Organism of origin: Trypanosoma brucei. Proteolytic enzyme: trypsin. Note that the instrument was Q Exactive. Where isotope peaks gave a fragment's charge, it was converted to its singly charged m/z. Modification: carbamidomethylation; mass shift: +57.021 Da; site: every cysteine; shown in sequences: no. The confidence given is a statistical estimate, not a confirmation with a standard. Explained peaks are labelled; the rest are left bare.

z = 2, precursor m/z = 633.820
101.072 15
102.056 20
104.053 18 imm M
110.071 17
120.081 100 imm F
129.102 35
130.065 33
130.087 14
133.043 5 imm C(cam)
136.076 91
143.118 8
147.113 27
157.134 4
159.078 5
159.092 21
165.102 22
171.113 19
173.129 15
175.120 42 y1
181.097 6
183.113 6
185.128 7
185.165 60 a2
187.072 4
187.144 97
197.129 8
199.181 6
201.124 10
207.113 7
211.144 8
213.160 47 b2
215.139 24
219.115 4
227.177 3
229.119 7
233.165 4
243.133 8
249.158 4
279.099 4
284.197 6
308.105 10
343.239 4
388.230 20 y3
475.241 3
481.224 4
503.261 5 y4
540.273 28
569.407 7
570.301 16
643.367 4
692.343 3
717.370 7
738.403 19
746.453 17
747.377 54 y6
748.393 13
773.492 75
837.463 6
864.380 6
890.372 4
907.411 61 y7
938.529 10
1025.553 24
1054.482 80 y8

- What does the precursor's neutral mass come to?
  1265.625 Da = 2 × (m/z − 1.00728).

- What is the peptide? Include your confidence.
  1. VLFCLMDNVR (confidence 0.99)